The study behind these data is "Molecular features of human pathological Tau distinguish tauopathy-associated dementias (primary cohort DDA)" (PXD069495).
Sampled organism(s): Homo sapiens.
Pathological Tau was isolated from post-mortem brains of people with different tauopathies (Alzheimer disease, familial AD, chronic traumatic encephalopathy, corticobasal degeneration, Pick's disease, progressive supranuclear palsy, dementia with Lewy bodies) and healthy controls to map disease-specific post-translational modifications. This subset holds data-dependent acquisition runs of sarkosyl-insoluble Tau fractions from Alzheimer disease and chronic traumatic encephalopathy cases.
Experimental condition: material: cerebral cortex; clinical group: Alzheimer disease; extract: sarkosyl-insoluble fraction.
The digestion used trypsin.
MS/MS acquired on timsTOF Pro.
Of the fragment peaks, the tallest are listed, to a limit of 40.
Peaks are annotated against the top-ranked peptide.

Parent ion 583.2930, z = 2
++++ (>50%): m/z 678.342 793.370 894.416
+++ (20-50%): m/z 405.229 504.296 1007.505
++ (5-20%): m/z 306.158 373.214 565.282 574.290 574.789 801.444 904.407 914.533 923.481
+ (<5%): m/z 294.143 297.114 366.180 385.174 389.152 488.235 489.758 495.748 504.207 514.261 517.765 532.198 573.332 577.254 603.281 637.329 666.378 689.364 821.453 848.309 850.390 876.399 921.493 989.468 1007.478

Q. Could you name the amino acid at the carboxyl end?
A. Arginine, i.e. R.

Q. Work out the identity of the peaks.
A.
- 306.158: y2 +MR
- 405.229: y3 +V
- 504.296: y4 +V
- 678.342: y5 +C(pam)
- 793.370: y6 +D
- 894.416: y7 +T
- 1007.505: y8 +L
- 373.214: b4
- 488.235: b5 +D
- 876.399: y7-H2O
- 574.290: p-H2O 2+
- 389.152: internal DC(pam)V
- 574.789: p-H2O 2+ isotope

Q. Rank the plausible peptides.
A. GTLTDC(pam)VVMR, 0.99

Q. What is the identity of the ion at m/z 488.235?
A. At m/z 488.235: b5, corresponding to the first 5 residues (GTLTD), charge 1+.

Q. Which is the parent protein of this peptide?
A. Heterogeneous nuclear ribonucleoprotein A1 (HNRNPA1, P09651), residues 38 to 47; it is shared, with other genes numbering 3.

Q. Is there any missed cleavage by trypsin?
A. Count: 0.

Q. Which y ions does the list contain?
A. y2, y3, y4, y5, y6, y7 and y8.